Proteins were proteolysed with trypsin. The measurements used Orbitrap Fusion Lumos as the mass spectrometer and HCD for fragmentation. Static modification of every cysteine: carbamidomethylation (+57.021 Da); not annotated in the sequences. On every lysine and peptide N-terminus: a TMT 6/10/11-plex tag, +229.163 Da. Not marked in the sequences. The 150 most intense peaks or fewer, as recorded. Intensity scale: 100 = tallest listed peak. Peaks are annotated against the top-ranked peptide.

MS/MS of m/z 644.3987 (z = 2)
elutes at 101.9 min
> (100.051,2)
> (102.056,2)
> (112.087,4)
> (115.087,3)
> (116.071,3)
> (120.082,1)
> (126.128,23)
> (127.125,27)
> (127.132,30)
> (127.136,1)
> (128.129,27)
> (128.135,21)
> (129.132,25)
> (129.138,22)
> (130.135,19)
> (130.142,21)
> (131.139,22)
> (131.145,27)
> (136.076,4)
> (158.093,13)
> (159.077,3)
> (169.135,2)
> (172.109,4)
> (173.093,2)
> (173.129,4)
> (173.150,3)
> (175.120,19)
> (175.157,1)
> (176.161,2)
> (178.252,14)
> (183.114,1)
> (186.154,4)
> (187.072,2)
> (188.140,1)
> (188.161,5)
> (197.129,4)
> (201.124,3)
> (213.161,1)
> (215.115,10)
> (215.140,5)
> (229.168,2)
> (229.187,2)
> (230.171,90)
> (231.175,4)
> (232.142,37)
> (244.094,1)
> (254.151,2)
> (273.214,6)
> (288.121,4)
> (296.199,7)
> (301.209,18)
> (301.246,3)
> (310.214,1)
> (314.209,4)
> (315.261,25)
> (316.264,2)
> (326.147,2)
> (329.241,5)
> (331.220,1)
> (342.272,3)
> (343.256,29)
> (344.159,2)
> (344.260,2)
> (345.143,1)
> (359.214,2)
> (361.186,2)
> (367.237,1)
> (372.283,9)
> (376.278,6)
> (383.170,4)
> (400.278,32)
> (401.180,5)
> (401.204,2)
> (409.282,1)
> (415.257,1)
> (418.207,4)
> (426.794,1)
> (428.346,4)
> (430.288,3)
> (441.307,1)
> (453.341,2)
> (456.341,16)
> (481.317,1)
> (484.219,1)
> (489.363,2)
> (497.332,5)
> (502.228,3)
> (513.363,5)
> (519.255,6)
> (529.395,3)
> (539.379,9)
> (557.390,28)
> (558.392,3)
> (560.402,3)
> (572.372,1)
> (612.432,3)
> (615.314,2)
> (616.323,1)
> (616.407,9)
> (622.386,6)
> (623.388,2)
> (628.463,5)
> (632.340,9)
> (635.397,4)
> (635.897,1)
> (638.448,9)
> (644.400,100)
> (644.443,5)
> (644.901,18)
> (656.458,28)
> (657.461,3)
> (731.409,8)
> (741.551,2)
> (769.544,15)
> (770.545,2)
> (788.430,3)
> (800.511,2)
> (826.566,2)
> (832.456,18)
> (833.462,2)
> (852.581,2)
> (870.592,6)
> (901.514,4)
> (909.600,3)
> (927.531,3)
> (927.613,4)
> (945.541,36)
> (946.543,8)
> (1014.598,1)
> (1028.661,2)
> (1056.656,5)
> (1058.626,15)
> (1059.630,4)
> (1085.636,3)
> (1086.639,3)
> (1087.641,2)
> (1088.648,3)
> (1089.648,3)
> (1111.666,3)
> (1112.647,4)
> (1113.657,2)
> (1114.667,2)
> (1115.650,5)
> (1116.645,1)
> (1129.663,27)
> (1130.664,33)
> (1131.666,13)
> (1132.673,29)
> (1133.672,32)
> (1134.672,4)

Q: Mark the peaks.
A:
- 175.120: y1+ +R
- 232.142: y2+ +G
- 361.186: y3+ +E
- 418.207: y4+ +G
- 519.255: y5+ +T
- 632.340: y6+ +L
- 731.409: y7+ +V
- 832.456: y8+ +T
- 945.541: y9+ +L
- 343.256: b1+ +I
- 456.341: b2+ +L
- 557.390: b3+ +T
- 656.458: b4+ +V
- 769.544: b5+ +L
- 870.592: b6+ +T
- 927.613: b7+ +G
- 1056.656: b8+ +E
- 158.093: y1-NH3+
- 215.115: y2-NH3+
- 344.159: y3-NH3+
- 401.180: y4-NH3+
- 502.228: y5-NH3+
- 615.314: y6-NH3+
- 927.531: y9-H2O+
- 539.379: b3-H2O+
- 638.448: b4-H2O+
- 852.581: b6-H2O+
- 909.600: b7-H2O+
- 315.261: a1+
- 428.346: a2+
- 529.395: a3+
- 628.463: a4+
- 741.551: a5+
- 1028.661: a8+
- 635.397: precursor-H2O++
- 644.400: precursor++
- 159.077: internal TG
- 173.129: internal TV-CO
- 183.114: internal TV-H2O
- 187.072: internal GE
- 197.129: internal LT-H2O
- 201.124: internal TV
- 213.161: internal VL
- 215.140: internal LT
- 244.094: internal GEG
- 288.121: internal TGE
- 296.199: internal LTV-H2O
- 314.209: internal LTV
- 345.143: internal TGEG
- 401.204: internal LTGE
- 415.257: internal TVLT
- 102.056: immonium E
- 112.087: immonium R-NH3
- 230.171: cleaved tag
- 126.128: reporter ion
- 127.125: reporter ion
- 127.132: reporter ion
- 127.136: reporter ion
- 128.129: reporter ion
- 128.135: reporter ion
- 129.132: reporter ion
- 129.138: reporter ion
- 130.135: reporter ion
- 130.142: reporter ion
- 131.139: reporter ion
- 131.145: reporter ion
- 231.175: cleaved tag 13C
- 316.264: a1+ 13C
- 344.260: b1+ 13C
- 558.392: b3+ 13C
- 616.323: y6-NH3+ 13C
- 635.897: precursor-H2O++ 13C
- 644.901: precursor++ 13C
- 657.461: b4+ 13C
- 770.545: b5+ 13C
- 833.462: y8+ 13C
- 946.543: y9+ 13C

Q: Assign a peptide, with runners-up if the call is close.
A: ILTVLTGEGR
Certainty: confident, 99%

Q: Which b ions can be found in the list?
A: b1, b2, b3, b4, b5, b6, b7 and b8.

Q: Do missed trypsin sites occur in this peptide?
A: No, none.